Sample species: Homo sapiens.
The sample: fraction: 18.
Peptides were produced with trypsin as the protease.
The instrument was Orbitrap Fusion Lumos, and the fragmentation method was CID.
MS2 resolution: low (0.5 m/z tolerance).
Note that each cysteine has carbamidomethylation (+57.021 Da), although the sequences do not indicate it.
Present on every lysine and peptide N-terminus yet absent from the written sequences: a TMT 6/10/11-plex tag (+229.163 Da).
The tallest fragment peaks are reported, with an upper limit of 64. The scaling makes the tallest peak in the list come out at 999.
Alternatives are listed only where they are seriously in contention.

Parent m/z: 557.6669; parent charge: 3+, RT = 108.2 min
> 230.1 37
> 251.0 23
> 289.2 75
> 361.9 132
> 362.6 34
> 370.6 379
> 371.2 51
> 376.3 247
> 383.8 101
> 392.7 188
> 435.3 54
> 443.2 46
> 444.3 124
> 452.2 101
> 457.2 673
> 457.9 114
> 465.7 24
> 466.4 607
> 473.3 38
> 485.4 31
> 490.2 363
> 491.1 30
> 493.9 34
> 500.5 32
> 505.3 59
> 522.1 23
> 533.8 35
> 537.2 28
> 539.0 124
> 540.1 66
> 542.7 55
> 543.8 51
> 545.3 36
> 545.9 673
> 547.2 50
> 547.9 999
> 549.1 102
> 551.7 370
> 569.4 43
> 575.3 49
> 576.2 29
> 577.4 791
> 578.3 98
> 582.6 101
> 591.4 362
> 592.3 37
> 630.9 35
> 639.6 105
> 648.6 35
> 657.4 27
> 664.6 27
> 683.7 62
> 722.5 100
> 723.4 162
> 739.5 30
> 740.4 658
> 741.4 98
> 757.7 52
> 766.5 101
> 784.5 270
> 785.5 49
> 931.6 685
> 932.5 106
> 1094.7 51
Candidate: LIINTFYSNK
Posterior probability: 0.99
Competing matches: none
Modifications: only the fixed ones
Chemical formula: C73[13C]8H129N15[15N]2O20
Calculated monoisotopic mass: 1669.9809 Da
Mass error: -1.2 ppm
Intensity explained: 71%
Bonds covered: 6 of 9
Observed mass: 1669.979 Da
Cleavage: one end was not made by the enzyme
Peaks accounted for:
mz,ion
289.2,y3^2
376.3,y1
383.8,b5-H2O^2
392.7,b5^2
444.3,y5^2
457.2,b6-H2O^2
466.4,b6^2
473.3,y2-NH3
490.2,y2
491.1,y2 M+1
539.0,b7-H2O^2
547.9,b7^2
569.4,b3
577.4,y3
578.3,y3 M+1
582.6,b8-H2O^2
591.4,b8^2
639.6,b9-H2O^2
722.5,y4-H2O
723.4,y4-NH3
740.4,y4
741.4,y4 M+1
766.5,b5-H2O
784.5,b5
785.5,b5 M+1
931.6,b6
932.5,b6 M+1
1094.7,b7